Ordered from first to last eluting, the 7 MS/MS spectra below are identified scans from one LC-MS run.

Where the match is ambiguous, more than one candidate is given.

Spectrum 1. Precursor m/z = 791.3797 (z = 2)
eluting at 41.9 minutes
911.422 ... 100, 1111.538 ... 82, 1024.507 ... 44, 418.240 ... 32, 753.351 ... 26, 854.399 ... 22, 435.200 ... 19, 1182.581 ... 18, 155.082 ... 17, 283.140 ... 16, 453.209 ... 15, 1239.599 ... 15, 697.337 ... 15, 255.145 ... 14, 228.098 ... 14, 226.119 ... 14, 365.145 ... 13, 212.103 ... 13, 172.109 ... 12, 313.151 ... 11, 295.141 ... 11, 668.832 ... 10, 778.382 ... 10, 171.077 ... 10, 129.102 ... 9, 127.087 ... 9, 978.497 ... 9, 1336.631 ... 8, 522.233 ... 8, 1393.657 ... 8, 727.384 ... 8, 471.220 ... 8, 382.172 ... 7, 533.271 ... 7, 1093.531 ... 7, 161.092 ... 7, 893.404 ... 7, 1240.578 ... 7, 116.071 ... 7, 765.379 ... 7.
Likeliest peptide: STGPGASLGTGYDRKD
Reliability: secure
Lower-ranked matches: nothing close
Intensity explained: 83%
Peak identities: y(3) at 418.240, y(4) at 533.271, y(6) at 753.351, y(7) at 854.399, y(8) at 911.422, y(9) at 1024.507, y(10) at 1111.538, y(11) at 1182.581, y(12) at 1239.599, y(13) at 1336.631, y(13)++ at 668.832, y(14) at 1393.657, y(14)++ at 697.337, b(6) at 471.220, y(8)-H2O at 893.404, y(10)-H2O at 1093.531, b(2)-H2O at 171.077, b(3)-H2O at 228.098, b(5)-H2O at 382.172, b(6)-H2O at 453.209, a(2) at 161.092, GP-CO internal at 127.087, GP internal at 155.082, GPG internal at 212.103, PGA internal at 226.119, GPGA internal at 283.140, TGPG internal at 313.151, YDR internal at 435.200

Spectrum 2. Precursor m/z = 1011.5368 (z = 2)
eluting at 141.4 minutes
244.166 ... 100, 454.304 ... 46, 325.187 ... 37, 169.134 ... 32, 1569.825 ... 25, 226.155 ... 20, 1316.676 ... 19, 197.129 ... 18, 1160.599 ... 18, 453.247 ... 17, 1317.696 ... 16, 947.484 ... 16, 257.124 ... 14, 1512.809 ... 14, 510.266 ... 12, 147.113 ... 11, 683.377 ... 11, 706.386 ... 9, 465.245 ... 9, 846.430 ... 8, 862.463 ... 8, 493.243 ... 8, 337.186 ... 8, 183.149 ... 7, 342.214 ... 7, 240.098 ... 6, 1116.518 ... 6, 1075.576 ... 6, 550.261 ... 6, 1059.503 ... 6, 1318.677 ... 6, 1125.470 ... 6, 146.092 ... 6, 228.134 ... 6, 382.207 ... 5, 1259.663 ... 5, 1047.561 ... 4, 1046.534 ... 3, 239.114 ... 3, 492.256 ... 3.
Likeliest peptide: PVQQGPVGVNVTYGGDPIPK
Reliability: secure
Lower-ranked matches: nothing close
Intensity explained: 83%
Peak identities: y(1) at 147.113, y(2) at 244.166, y(4) at 454.304, y(7) at 683.377, y(8) at 846.430, y(9) at 947.484, y(10) at 1046.534, y(11) at 1160.599, y(12) at 1259.663, y(13) at 1316.676, y(15) at 1512.809, y(16) at 1569.825, b(2) at 197.129, b(3) at 325.187, b(4) at 453.247, b(5) at 510.266, b(7) at 706.386, b(9) at 862.463, b(11) at 1075.576, y(2)-H2O at 226.155, b(5)-H2O at 492.256, b(5)-NH3 at 493.243, a(2) at 169.134, VQ internal at 228.134, QQ internal at 257.124, QGPV internal at 382.207

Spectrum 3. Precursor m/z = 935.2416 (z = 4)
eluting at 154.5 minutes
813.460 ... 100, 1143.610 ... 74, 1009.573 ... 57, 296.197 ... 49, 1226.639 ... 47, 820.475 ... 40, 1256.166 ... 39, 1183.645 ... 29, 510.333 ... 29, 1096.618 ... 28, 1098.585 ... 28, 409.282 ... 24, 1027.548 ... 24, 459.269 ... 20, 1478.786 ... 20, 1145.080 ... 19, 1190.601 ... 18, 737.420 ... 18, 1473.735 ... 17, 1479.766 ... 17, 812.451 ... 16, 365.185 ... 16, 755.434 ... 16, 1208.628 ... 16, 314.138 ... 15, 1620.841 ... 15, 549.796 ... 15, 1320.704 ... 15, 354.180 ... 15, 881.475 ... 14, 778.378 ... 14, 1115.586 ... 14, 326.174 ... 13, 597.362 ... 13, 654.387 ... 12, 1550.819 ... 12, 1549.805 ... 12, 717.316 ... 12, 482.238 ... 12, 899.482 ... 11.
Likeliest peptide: PVVLTSGTGSQAQPQPAANQALAAGTHSSPVPGSIGVAGR as its M+1 isotope
Reliability: probable
Lower-ranked matches: nothing close
Intensity explained: 79%
Peak identities: y(5) at 459.269, y(9) at 813.460, y(11) at 1009.573, y(12) at 1096.618, y(13) at 1183.645, y(14) at 1320.704, y(16) at 1478.786, y(17) at 1549.805, y(18) at 1620.841, y(25)++ at 1143.610, y(27)++ at 1256.166, b(3) at 296.197, b(4) at 409.282, b(5) at 510.333, b(6) at 597.362, b(7) at 654.387, b(8) at 755.434, b(9) at 812.451, b(10) at 899.482, b(11) at 1027.548, b(12) at 1098.585, b(13) at 1226.639, b(8)-H2O at 737.420, b(10)-H2O at 881.475, b(13)-H2O at 1208.628, QPQ internal at 354.180, PAANQ internal at 482.238, y(17) 13C at 1550.819

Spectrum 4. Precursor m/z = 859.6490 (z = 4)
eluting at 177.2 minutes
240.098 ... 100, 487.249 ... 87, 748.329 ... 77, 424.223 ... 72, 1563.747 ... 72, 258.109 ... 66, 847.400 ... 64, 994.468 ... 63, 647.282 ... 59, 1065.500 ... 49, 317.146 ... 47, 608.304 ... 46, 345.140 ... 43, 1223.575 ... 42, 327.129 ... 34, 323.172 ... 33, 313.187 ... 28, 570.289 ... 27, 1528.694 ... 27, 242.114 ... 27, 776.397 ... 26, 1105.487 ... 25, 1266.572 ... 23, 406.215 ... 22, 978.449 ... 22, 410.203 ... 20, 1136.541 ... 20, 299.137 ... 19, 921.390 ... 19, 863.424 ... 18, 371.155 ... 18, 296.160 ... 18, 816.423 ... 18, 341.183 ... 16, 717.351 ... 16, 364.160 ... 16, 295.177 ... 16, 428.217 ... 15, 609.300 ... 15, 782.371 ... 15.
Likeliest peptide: [Acetyl]-ASGSPPTQPSPASDSGSGYVPGSVSAAFVTC[Carbamidomethyl]PNEK
Reliability: probable
Lower-ranked matches: nothing close
Intensity explained: 69%
Peak identities: y(4) at 487.249, y(5) at 647.282, y(6) at 748.329, y(7) at 847.400, y(8) at 994.468, y(9) at 1065.500, y(10) at 1136.541, y(11) at 1223.575, y(15) at 1563.747, y(15)++ at 782.371, b(3) at 258.109, b(4) at 345.140, b(3)-H2O at 240.098, b(4)-H2O at 327.129, a(4) at 317.146, GSP internal at 242.114, PPT internal at 296.160, VPGS internal at 341.183, PASD internal at 371.155, QPSP internal at 410.203, PGSVS internal at 428.217, PPTQPS internal at 608.304

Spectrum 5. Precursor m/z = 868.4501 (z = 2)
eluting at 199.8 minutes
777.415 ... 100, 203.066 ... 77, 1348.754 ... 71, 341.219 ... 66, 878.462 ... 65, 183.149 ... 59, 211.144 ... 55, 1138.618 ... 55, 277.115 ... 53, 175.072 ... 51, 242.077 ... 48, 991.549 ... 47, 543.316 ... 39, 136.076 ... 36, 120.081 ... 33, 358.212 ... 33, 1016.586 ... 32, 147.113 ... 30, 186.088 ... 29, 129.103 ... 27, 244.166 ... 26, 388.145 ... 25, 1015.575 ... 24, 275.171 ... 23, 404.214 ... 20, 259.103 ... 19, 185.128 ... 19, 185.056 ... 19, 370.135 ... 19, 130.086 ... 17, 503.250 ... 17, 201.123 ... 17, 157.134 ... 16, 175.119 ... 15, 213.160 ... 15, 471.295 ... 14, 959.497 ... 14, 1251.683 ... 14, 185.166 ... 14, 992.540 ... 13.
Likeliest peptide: DSGQPLFLTPYIEAGK
Reliability: secure
Lower-ranked matches: nothing close
Intensity explained: 73%
Peak identities: y(1) at 147.113, y(3) at 275.171, y(4) at 404.214, y(7) at 777.415, y(8) at 878.462, y(9) at 991.549, y(10) at 1138.618, y(11) at 1251.683, y(12) at 1348.754, b(2) at 203.066, b(4) at 388.145, b(9) at 959.497, y(1)-H2O at 129.103, y(1)-NH3 at 130.086, b(2)-H2O at 185.056, b(3)-H2O at 242.077, b(4)-H2O at 370.135, a(2) at 175.072, PL-CO internal at 183.149, GQ internal at 186.088, PL internal at 211.144, PLF internal at 358.212, PLFL internal at 471.295, PYIE internal at 503.250, imm(F) at 120.081, imm(Y) at 136.076

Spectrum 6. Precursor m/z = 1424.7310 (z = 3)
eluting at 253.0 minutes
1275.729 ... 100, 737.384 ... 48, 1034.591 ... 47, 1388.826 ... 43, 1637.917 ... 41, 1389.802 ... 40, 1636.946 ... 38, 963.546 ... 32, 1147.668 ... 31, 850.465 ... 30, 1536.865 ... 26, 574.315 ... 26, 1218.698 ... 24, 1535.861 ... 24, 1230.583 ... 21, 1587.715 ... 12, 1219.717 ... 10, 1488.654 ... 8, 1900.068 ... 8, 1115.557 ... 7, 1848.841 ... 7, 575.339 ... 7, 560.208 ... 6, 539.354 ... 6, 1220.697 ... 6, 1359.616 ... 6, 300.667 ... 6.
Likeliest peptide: [Acetyl]-ARLMEDLDRNKDQEVNFQEYVTFLGALALIYNEALK
Reliability: probable
Lower-ranked matches: nothing close
Intensity explained: 71%
Peak identities: y(5) at 574.315, y(6) at 737.384, y(7) at 850.465, y(8) at 963.546, y(9) at 1034.591, y(10) at 1147.668, y(11) at 1218.698, y(12) at 1275.729, y(13) at 1388.826, y(14) at 1535.861, y(15) at 1636.946, y(14) 13C at 1536.865

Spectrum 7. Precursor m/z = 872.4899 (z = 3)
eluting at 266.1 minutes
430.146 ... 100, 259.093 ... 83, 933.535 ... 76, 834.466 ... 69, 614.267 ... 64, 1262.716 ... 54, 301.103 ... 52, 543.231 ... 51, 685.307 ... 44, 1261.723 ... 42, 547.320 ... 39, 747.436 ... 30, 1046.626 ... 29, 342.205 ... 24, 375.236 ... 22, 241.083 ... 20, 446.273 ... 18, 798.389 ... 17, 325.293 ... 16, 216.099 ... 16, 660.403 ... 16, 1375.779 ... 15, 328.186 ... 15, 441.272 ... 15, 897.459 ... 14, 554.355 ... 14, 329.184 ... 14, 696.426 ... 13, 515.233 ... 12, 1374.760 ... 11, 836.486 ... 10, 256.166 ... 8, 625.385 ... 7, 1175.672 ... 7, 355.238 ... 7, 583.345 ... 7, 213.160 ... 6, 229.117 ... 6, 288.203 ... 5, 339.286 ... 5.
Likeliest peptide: [Acetyl]-RPTYTNLNRLIGQIVSSITASLR
Reliability: probable
Lower-ranked matches: nothing close
Intensity explained: 30%
Peak identities: y(2) at 288.203, y(3) at 375.236, y(4) at 446.273, y(5) at 547.320, y(6) at 660.403, y(7) at 747.436, y(8) at 834.466, y(9) at 933.535, y(10) at 1046.626, TNL internal at 329.184

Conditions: The material is from Homo sapiens. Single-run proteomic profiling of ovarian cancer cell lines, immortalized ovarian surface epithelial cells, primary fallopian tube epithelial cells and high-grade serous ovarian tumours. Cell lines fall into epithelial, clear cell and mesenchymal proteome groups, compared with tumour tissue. Conditions of this sample: material: cell line; strain: CAOV3. Acquired with HCD fragmentation.